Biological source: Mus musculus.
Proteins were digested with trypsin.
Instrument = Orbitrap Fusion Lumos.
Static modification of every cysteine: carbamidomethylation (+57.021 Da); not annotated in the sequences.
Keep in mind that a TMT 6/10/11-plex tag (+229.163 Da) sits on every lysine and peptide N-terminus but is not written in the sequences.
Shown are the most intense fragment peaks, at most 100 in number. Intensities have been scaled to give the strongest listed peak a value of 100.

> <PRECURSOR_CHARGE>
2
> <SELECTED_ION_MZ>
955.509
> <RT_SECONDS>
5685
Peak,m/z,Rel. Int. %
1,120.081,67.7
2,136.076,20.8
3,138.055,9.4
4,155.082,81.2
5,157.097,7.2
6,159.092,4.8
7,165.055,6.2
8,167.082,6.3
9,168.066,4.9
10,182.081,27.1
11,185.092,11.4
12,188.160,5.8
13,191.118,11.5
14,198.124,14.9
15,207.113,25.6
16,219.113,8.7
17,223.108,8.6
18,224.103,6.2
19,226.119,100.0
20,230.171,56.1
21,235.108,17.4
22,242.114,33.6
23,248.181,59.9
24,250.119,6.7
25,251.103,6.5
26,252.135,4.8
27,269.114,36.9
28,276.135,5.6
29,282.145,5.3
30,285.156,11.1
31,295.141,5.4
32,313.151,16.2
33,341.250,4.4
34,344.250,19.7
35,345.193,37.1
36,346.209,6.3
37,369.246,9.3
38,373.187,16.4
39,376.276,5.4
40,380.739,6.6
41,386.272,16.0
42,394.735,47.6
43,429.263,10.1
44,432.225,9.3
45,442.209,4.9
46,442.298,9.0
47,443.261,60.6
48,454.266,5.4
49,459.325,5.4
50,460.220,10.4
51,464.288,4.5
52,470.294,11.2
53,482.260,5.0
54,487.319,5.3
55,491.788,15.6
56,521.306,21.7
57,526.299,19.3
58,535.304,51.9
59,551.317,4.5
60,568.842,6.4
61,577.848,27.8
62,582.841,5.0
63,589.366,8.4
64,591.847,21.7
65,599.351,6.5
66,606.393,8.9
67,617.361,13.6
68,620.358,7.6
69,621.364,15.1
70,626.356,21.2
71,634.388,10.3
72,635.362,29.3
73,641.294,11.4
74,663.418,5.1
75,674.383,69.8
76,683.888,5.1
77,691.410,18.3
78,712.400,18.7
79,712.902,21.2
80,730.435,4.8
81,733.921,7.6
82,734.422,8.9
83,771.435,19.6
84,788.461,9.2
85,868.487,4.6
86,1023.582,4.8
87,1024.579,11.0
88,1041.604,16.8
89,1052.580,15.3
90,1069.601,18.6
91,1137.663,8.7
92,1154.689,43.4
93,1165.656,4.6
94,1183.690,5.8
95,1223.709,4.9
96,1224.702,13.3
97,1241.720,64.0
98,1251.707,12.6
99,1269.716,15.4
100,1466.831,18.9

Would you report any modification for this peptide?
Negative.

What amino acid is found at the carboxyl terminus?
Tyrosine (Y).

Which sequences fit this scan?
RTFGPPPSLSPGAFSY
Probability: 0.99

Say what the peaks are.
182.081 [y1] | 269.114 [y2] | 641.294 [y6] | 386.272 [b1] | 487.319 [b2] | 634.388 [b3] | 691.410 [b4] | 788.461 [b5] | 1069.601 [b8] | 535.304 [b8 2+] | 591.847 [b9 2+] | 1269.716 [b10] | 635.362 [b10 2+] | 683.888 [b11 2+] | 712.400 [b12 2+] | 251.103 [y2-H2O] | 470.294 [b2-NH3] | 617.361 [b3-NH3] | 674.383 [b4-NH3] | 771.435 [b5-NH3] | 868.487 [b6-NH3] | 1052.580 [b8-NH3] | 526.299 [b8-H2O 2+] | 1165.656 [b9-NH3] | 582.841 [b9-H2O 2+] | 1251.707 [b10-H2O] | 626.356 [b10-H2O 2+] | 459.325 [a2] | 606.393 [a3] | 663.418 [a4] | 1041.604 [a8] | 1241.720 [a10] | 224.103 [SPG-H2O internal] | 226.119 [PGA internal] | 242.114 [SPG internal] | 252.135 [GPP internal] | 276.135 [GAF internal] | 282.145 [PPS internal] | 313.151 [SPGA internal] | 373.187 [PGAF internal] | 460.220 [PGAFS internal] | 482.260 [PPSLS internal] | 120.081 [imm F] | 136.076 [imm Y] | 230.171 [intact tag] | 712.902 [b12 2+ 13C]